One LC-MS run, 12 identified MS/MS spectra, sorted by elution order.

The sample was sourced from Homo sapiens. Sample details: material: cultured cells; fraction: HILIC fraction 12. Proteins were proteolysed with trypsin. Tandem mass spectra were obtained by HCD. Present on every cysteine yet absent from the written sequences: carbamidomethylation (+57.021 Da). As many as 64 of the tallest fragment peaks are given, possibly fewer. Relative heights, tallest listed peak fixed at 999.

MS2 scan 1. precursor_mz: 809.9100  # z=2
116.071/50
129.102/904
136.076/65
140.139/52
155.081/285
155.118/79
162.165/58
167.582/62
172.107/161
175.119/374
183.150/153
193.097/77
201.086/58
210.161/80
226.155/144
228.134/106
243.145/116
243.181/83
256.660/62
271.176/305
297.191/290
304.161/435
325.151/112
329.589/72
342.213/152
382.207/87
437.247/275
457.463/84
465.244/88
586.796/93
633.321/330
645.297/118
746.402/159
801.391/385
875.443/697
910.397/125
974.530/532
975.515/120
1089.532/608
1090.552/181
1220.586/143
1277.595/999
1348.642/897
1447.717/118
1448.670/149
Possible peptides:
1. (carb)-KVAGMDVELTVEER (0.99)
Mass error: +1.4 ppm
Peak annotations:
116.071/50 unknown
129.102/904 unknown
136.076/65 unknown
140.139/52 unknown
155.081/285 unknown
155.118/79 unknown
162.165/58 unknown
167.582/62 unknown
172.107/161 b1
175.119/374 y1
183.150/153 unknown
193.097/77 unknown
201.086/58 unknown
210.161/80 unknown
226.155/144 unknown
228.134/106 internal VAG
243.145/116 unknown
243.181/83 a2
256.660/62 unknown
271.176/305 b2
297.191/290 unknown
304.161/435 y2
325.151/112 unknown
329.589/72 unknown
342.213/152 b3
382.207/87 b4-NH3
437.247/275 unknown
457.463/84 unknown
465.244/88 unknown
586.796/93 unknown
633.321/330 y5
645.297/118 b6
746.402/159 y6
801.391/385 p-NH3(2+)
875.443/697 y7
910.397/125 unknown
974.530/532 y8
975.515/120 unknown
1089.532/608 y9
1090.552/181 unknown
1220.586/143 y10
1277.595/999 y11
1348.642/897 y12
1447.717/118 y13
1448.670/149 unknown

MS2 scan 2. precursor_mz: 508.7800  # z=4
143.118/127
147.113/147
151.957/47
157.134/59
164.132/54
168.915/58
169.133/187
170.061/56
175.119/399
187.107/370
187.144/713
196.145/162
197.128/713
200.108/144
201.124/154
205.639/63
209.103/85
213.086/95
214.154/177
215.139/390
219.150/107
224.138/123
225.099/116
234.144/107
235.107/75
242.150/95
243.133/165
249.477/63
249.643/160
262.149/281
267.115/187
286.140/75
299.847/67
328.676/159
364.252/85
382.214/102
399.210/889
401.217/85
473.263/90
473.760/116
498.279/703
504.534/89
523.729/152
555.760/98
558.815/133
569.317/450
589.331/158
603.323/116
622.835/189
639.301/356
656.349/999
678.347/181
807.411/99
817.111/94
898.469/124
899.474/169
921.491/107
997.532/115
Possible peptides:
1. QLTLEQLHAVEISAVHSR selected as M+1 (0.90)
Peak annotations:
143.118/127 unknown
147.113/147 unknown
151.957/47 unknown
157.134/59 unknown
164.132/54 unknown
168.915/58 unknown
169.133/187 unknown
170.061/56 unknown
175.119/399 y1
187.107/370 unknown
187.144/713 internal LT-CO
196.145/162 unknown
197.128/713 internal LT-H2O
200.108/144 y3(2+)
201.124/154 internal IS
205.639/63 unknown
209.103/85 internal HA
213.086/95 unknown
214.154/177 a2
215.139/390 internal LT
219.150/107 unknown
224.138/123 b2-H2O
225.099/116 internal HS
234.144/107 unknown
235.107/75 unknown
242.150/95 b2
243.133/165 internal LE
249.477/63 unknown
249.643/160 y4(2+)
262.149/281 y2
267.115/187 unknown
286.140/75 unknown
299.847/67 unknown
328.676/159 y6(2+)
364.252/85 unknown
382.214/102 unknown
399.210/889 y3
401.217/85 unknown
473.263/90 b8-H2O(2+)
473.760/116 b8-H2O(2+) iso1
498.279/703 y4
504.534/89 unknown
523.729/152 unknown
555.760/98 unknown
558.815/133 unknown
569.317/450 y5
589.331/158 unknown
603.323/116 y11(2+)
622.835/189 b11-H2O(2+)
639.301/356 unknown
656.349/999 y6
678.347/181 unknown
807.411/99 unknown
817.111/94 unknown
898.469/124 y8
899.474/169 y8 iso1
921.491/107 unknown
997.532/115 y9

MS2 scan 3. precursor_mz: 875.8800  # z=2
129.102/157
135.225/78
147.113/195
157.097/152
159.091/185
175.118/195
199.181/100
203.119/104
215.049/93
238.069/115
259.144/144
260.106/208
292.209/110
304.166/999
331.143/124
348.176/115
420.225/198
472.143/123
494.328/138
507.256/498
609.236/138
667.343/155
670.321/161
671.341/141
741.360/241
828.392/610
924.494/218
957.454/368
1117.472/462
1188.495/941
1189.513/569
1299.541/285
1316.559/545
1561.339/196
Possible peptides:
1. VGFMQACESAYSSWK (0.99)
Mass error: -2.1 ppm
Peak annotations:
129.102/157 a2
135.225/78 unknown
147.113/195 y1
157.097/152 b2
159.091/185 immonium W
175.118/195 unknown
199.181/100 unknown
203.119/104 unknown
215.049/93 unknown
238.069/115 unknown
259.144/144 unknown
260.106/208 internal MQ
292.209/110 unknown
304.166/999 b3
331.143/124 internal MQA
348.176/115 unknown
420.225/198 y3
472.143/123 unknown
494.328/138 unknown
507.256/498 y4
609.236/138 unknown
667.343/155 unknown
670.321/161 y5
671.341/141 unknown
741.360/241 y6
828.392/610 y7
924.494/218 unknown
957.454/368 unknown
1117.472/462 y9
1188.495/941 y10
1189.513/569 unknown
1299.541/285 y11-NH3
1316.559/545 y11
1561.339/196 unknown

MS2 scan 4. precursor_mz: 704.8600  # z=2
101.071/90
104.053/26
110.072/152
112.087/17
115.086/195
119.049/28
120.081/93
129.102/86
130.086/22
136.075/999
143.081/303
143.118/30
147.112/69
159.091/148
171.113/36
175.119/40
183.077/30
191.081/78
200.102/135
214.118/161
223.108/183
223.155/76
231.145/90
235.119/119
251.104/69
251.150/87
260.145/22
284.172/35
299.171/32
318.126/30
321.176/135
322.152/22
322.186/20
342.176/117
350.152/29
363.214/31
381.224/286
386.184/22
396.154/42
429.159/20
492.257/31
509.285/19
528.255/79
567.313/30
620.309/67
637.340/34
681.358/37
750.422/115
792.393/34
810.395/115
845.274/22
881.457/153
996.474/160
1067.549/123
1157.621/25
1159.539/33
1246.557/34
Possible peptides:
1. (carb)-VAQWMIQQPHK (0.99)
Mass error: -1.9 ppm
Peak annotations:
101.071/90 immonium Q
104.053/26 immonium M
110.072/152 immonium H
112.087/17 unknown
115.086/195 a1
119.049/28 unknown
120.081/93 unknown
129.102/86 y1-H2O
130.086/22 y1-NH3
136.075/999 unknown
143.081/303 b1
143.118/30 unknown
147.112/69 y1
159.091/148 immonium W
171.113/36 unknown
175.119/40 unknown
183.077/30 unknown
191.081/78 unknown
200.102/135 internal AQ
214.118/161 b2
223.108/183 unknown
223.155/76 unknown
231.145/90 unknown
235.119/119 internal PH
251.104/69 unknown
251.150/87 unknown
260.145/22 unknown
284.172/35 y2
299.171/32 unknown
318.126/30 internal WM
321.176/135 unknown
322.152/22 unknown
322.186/20 unknown
342.176/117 b3
350.152/29 unknown
363.214/31 y3-H2O
381.224/286 y3
386.184/22 internal AQW
396.154/42 unknown
429.159/20 unknown
492.257/31 y4-NH3
509.285/19 y4
528.255/79 b4
567.313/30 unknown
620.309/67 y5-NH3
637.340/34 y5
681.358/37 unknown
750.422/115 y6
792.393/34 unknown
810.395/115 unknown
845.274/22 unknown
881.457/153 y7
996.474/160 unknown
1067.549/123 y8
1157.621/25 unknown
1159.539/33 unknown
1246.557/34 unknown

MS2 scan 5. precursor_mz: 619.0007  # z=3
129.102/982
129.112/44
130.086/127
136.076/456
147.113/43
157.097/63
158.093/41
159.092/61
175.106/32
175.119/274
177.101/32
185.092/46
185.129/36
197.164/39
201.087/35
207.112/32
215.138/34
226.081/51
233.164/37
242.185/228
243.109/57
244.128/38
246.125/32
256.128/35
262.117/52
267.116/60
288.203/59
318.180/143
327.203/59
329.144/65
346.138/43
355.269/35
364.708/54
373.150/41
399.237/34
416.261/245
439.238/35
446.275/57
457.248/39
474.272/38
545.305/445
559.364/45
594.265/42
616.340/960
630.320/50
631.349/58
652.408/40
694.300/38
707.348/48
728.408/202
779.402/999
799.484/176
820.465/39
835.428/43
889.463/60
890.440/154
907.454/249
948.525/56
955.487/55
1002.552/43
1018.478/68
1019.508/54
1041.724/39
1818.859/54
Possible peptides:
1. LKIGFFNQQYAEQLR (0.99)
Mass error: +0.8 ppm
Peak annotations:
129.102/982 unknown
129.112/44 immonium R
130.086/127 unknown
136.076/456 immonium Y
147.113/43 unknown
157.097/63 unknown
158.093/41 y1-NH3
159.092/61 unknown
175.106/32 unknown
175.119/274 y1
177.101/32 unknown
185.092/46 unknown
185.129/36 unknown
197.164/39 unknown
201.087/35 internal AE
207.112/32 unknown
215.138/34 unknown
226.081/51 unknown
233.164/37 unknown
242.185/228 b2
243.109/57 internal NQ
244.128/38 unknown
246.125/32 unknown
256.128/35 unknown
262.117/52 internal FN
267.116/60 unknown
288.203/59 y2
318.180/143 internal IGF
327.203/59 unknown
329.144/65 internal AEQ
346.138/43 unknown
355.269/35 b3
364.708/54 unknown
373.150/41 unknown
399.237/34 y3-NH3
416.261/245 y3
439.238/35 unknown
446.275/57 internal KIGF
457.248/39 unknown
474.272/38 unknown
545.305/445 y4
559.364/45 b5
594.265/42 unknown
616.340/960 y5
630.320/50 unknown
631.349/58 unknown
652.408/40 unknown
694.300/38 unknown
707.348/48 unknown
728.408/202 unknown
779.402/999 y6
799.484/176 unknown
820.465/39 b7
835.428/43 unknown
889.463/60 y7-H2O
890.440/154 y7-NH3
907.454/249 y7
948.525/56 b8
955.487/55 unknown
1002.552/43 unknown
1018.478/68 y8-NH3
1019.508/54 unknown
1041.724/39 unknown
1818.859/54 unknown

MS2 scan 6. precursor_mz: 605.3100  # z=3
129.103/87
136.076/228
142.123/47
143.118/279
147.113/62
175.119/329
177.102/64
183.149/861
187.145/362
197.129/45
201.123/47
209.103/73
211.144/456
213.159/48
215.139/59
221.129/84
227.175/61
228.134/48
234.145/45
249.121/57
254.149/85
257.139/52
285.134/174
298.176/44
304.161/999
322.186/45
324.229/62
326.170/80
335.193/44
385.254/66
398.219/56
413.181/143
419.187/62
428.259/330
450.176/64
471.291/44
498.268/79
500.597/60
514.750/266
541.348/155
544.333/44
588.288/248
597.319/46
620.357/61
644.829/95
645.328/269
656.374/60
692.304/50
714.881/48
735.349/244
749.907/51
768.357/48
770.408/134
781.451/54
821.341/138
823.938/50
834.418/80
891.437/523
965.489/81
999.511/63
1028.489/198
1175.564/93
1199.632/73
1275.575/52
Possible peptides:
1. (pyro)-QGFPIIFHGVMGKDER (0.99)
Mass error: +5.5 ppm
Peak annotations:
129.103/87 unknown
136.076/228 unknown
142.123/47 unknown
143.118/279 unknown
147.113/62 unknown
175.119/329 y1
177.102/64 unknown
183.149/861 unknown
187.145/362 unknown
197.129/45 unknown
201.123/47 unknown
209.103/73 unknown
211.144/456 unknown
213.159/48 unknown
215.139/59 unknown
221.129/84 unknown
227.175/61 unknown
228.134/48 unknown
234.145/45 unknown
249.121/57 unknown
254.149/85 unknown
257.139/52 unknown
285.134/174 unknown
298.176/44 unknown
304.161/999 y2
322.186/45 unknown
324.229/62 internal PII
326.170/80 unknown
335.193/44 unknown
385.254/66 unknown
398.219/56 internal IFH
413.181/143 b4
419.187/62 y3
428.259/330 unknown
450.176/64 unknown
471.291/44 unknown
498.268/79 unknown
500.597/60 unknown
514.750/266 y9(2+)
541.348/155 unknown
544.333/44 unknown
588.288/248 y10(2+)
597.319/46 unknown
620.357/61 unknown
644.829/95 y11(2+)
645.328/269 unknown
656.374/60 unknown
692.304/50 unknown
714.881/48 unknown
735.349/244 y6
749.907/51 y13(2+)
768.357/48 unknown
770.408/134 unknown
781.451/54 unknown
821.341/138 unknown
823.938/50 unknown
834.418/80 y7
891.437/523 y8
965.489/81 unknown
999.511/63 unknown
1028.489/198 y9
1175.564/93 y10
1199.632/73 unknown
1275.575/52 unknown

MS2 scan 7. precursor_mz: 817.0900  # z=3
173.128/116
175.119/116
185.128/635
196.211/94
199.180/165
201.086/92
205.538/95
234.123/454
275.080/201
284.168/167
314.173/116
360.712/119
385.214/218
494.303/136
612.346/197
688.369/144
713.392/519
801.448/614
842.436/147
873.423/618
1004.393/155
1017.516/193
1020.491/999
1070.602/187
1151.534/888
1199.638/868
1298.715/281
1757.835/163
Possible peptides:
1. IAEAFRLPTAEVMFCTLNTHK (0.90)
Mass error: +7.7 ppm
Peak annotations:
173.128/116 unknown
175.119/116 unknown
185.128/635 b2
196.211/94 unknown
199.180/165 unknown
201.086/92 internal AE
205.538/95 unknown
234.123/454 unknown
275.080/201 unknown
284.168/167 y2
314.173/116 b3
360.712/119 unknown
385.214/218 b4
494.303/136 unknown
612.346/197 y5
688.369/144 b6
713.392/519 y6
801.448/614 b7
842.436/147 unknown
873.423/618 y7
1004.393/155 unknown
1017.516/193 unknown
1020.491/999 y8
1070.602/187 b10
1151.534/888 y9
1199.638/868 b11
1298.715/281 b12
1757.835/163 unknown

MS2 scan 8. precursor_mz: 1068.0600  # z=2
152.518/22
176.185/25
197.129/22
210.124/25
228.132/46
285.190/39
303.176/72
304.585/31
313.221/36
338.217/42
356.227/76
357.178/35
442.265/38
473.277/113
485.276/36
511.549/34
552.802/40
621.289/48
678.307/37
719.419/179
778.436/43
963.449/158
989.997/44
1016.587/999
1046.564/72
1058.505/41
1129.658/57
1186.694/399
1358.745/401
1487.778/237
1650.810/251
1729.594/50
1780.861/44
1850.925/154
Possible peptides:
1. (carb)-IKAEYEGDGIPTVFVAVAGR (0.99)
Mass error: -0.2 ppm
Peak annotations:
152.518/22 unknown
176.185/25 unknown
197.129/22 unknown
210.124/25 unknown
228.132/46 internal VAG
285.190/39 b2
303.176/72 y3
304.585/31 unknown
313.221/36 unknown
338.217/42 b3-H2O
356.227/76 b3
357.178/35 unknown
442.265/38 unknown
473.277/113 y5
485.276/36 b4
511.549/34 unknown
552.802/40 unknown
621.289/48 unknown
678.307/37 unknown
719.419/179 y7
778.436/43 unknown
963.449/158 unknown
989.997/44 y19(2+)
1016.587/999 y10
1046.564/72 unknown
1058.505/41 unknown
1129.658/57 y11
1186.694/399 y12
1358.745/401 y14
1487.778/237 y15
1650.810/251 unknown
1729.594/50 unknown
1780.861/44 unknown
1850.925/154 y18

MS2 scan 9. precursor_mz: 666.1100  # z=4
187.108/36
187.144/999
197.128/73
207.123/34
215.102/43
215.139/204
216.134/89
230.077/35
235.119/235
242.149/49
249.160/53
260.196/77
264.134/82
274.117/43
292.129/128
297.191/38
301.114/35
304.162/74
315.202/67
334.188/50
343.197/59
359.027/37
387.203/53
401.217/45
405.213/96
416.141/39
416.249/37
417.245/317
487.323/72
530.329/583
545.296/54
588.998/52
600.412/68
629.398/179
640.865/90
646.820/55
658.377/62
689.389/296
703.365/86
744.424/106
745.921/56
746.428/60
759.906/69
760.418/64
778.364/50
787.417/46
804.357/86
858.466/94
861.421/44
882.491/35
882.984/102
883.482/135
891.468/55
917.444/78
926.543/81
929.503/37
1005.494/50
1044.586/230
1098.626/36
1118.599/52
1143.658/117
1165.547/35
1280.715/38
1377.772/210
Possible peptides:
1. SKVTELEDKFDLLVDANDVILER (0.90)
Mass error: +7.5 ppm
Peak annotations:
187.108/36 unknown
187.144/999 unknown
197.128/73 unknown
207.123/34 unknown
215.102/43 unknown
215.139/204 unknown
216.134/89 b2
230.077/35 unknown
235.119/235 unknown
242.149/49 unknown
249.160/53 unknown
260.196/77 unknown
264.134/82 unknown
274.117/43 unknown
292.129/128 unknown
297.191/38 b3-H2O
301.114/35 internal DAN
304.162/74 y2
315.202/67 b3
334.188/50 unknown
343.197/59 unknown
359.027/37 unknown
387.203/53 unknown
401.217/45 unknown
405.213/96 unknown
416.141/39 internal DAND
416.249/37 b4
417.245/317 y3
487.323/72 unknown
530.329/583 y4
545.296/54 b5
588.998/52 unknown
600.412/68 unknown
629.398/179 y5
640.865/90 unknown
646.820/55 b11(2+)
658.377/62 b6
689.389/296 unknown
703.365/86 b12(2+)
744.424/106 y6
745.921/56 unknown
746.428/60 unknown
759.906/69 b13(2+)
760.418/64 unknown
778.364/50 unknown
787.417/46 b7
804.357/86 unknown
858.466/94 y7
861.421/44 unknown
882.491/35 unknown
882.984/102 unknown
883.482/135 unknown
891.468/55 unknown
917.444/78 unknown
926.543/81 unknown
929.503/37 y8
1005.494/50 unknown
1044.586/230 unknown
1098.626/36 unknown
1118.599/52 unknown
1143.658/117 unknown
1165.547/35 unknown
1280.715/38 unknown
1377.772/210 unknown

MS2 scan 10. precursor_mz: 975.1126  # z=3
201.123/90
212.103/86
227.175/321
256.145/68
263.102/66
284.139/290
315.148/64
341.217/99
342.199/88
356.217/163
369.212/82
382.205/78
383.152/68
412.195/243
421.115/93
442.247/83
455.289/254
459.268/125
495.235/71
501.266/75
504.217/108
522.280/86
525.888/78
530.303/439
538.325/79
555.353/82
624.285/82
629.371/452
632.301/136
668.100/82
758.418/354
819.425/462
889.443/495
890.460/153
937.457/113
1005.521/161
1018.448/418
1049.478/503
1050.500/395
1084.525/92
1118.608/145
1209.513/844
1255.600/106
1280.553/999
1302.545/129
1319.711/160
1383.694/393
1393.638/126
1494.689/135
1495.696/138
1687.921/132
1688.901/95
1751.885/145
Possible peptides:
1. KWWMGAEEPWQTLACCMEVANAVR (0.99)
Mass error: +2.9 ppm
Peak annotations:
201.123/90 unknown
212.103/86 unknown
227.175/321 unknown
256.145/68 internal PW-CO
263.102/66 unknown
284.139/290 internal PW
315.148/64 unknown
341.217/99 unknown
342.199/88 unknown
356.217/163 unknown
369.212/82 unknown
382.205/78 unknown
383.152/68 unknown
412.195/243 internal PWQ
421.115/93 unknown
442.247/83 y4-NH3
455.289/254 unknown
459.268/125 y4
495.235/71 unknown
501.266/75 b3
504.217/108 unknown
522.280/86 unknown
525.888/78 unknown
530.303/439 y5
538.325/79 unknown
555.353/82 unknown
624.285/82 unknown
629.371/452 y6
632.301/136 b4
668.100/82 unknown
758.418/354 y7
819.425/462 unknown
889.443/495 y8
890.460/153 unknown
937.457/113 unknown
1005.521/161 unknown
1018.448/418 b8
1049.478/503 y9
1050.500/395 unknown
1084.525/92 unknown
1118.608/145 unknown
1209.513/844 y10
1255.600/106 unknown
1280.553/999 y11
1302.545/129 unknown
1319.711/160 unknown
1383.694/393 unknown
1393.638/126 y12
1494.689/135 y13
1495.696/138 y13 iso1
1687.921/132 unknown
1688.901/95 unknown
1751.885/145 unknown

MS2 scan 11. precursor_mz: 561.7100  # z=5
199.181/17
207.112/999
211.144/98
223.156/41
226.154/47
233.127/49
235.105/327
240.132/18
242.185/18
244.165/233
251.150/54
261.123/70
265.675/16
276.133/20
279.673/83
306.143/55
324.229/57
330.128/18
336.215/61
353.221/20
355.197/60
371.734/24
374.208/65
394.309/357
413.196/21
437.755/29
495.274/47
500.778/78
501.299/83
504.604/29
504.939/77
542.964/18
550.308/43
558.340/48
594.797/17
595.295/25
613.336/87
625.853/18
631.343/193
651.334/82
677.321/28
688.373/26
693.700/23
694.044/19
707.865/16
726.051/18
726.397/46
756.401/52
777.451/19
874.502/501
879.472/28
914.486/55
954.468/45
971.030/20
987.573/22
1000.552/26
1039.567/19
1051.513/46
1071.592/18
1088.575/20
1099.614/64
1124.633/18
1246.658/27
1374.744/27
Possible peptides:
1. SFAPILPHLAEEVFQHIPYIKEPK selected as M+1 (0.90)
Peak annotations:
199.181/17 unknown
207.112/999 a2
211.144/98 internal PI
223.156/41 internal HL-CO
226.154/47 y2-H2O
233.127/49 internal PY-CO
235.105/327 b2
240.132/18 unknown
242.185/18 internal IK
244.165/233 y2
251.150/54 internal HL
261.123/70 internal PY
265.675/16 unknown
276.133/20 internal FQ
279.673/83 unknown
306.143/55 b3
324.229/57 internal PIL
330.128/18 internal AEE
336.215/61 unknown
353.221/20 unknown
355.197/60 y3-H2O
371.734/24 unknown
374.208/65 internal IPY
394.309/357 unknown
413.196/21 unknown
437.755/29 y7(2+)
495.274/47 unknown
500.778/78 unknown
501.299/83 y4
504.604/29 unknown
504.939/77 unknown
542.964/18 unknown
550.308/43 unknown
558.340/48 internal PILPH
594.797/17 unknown
595.295/25 unknown
613.336/87 unknown
625.853/18 unknown
631.343/193 internal PYIKE
651.334/82 unknown
677.321/28 internal PHLAEE
688.373/26 unknown
693.700/23 unknown
694.044/19 unknown
707.865/16 unknown
726.051/18 unknown
726.397/46 unknown
756.401/52 unknown
777.451/19 y6
874.502/501 y7
879.472/28 unknown
914.486/55 y15(2+)
954.468/45 unknown
971.030/20 y16(2+)
987.573/22 y8
1000.552/26 unknown
1039.567/19 y17(2+)
1051.513/46 unknown
1071.592/18 unknown
1088.575/20 unknown
1099.614/64 unknown
1124.633/18 y9
1246.658/27 unknown
1374.744/27 unknown

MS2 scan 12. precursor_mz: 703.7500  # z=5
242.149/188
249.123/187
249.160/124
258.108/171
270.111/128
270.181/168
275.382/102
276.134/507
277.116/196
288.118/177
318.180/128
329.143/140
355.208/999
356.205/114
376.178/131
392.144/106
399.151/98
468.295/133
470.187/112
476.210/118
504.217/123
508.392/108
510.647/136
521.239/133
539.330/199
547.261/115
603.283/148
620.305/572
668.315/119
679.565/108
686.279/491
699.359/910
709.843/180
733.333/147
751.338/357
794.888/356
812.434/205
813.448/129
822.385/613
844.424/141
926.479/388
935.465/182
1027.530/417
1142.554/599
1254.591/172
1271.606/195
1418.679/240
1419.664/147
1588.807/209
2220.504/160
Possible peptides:
1. FQSSAVMALQEASEAYLVGLFEDTNLCAIHAK selected as M+1 (0.90)
Peak annotations:
242.149/188 internal LQ
249.123/187 internal FE-CO
249.160/124 unknown
258.108/171 internal QE
270.111/128 unknown
270.181/168 internal LVG
275.382/102 unknown
276.134/507 b2
277.116/196 internal FE
288.118/177 internal EAS
318.180/128 internal GLF
329.143/140 internal QEA
355.208/999 y3
356.205/114 unknown
376.178/131 unknown
392.144/106 internal FED
399.151/98 unknown
468.295/133 y4
470.187/112 unknown
476.210/118 unknown
504.217/123 b5-NH3
508.392/108 unknown
510.647/136 unknown
521.239/133 b5
539.330/199 y5
547.261/115 unknown
603.283/148 b6-NH3
620.305/572 b6
668.315/119 unknown
679.565/108 unknown
686.279/491 unknown
699.359/910 y6
709.843/180 y12(2+)
733.333/147 b7-H2O
751.338/357 b7
794.888/356 y14(2+)
812.434/205 y7
813.448/129 unknown
822.385/613 b8
844.424/141 y15(2+)
926.479/388 y8
935.465/182 b9
1027.530/417 y9
1142.554/599 y10
1254.591/172 y11-NH3
1271.606/195 y11
1418.679/240 y12
1419.664/147 unknown
1588.807/209 y14
2220.504/160 unknown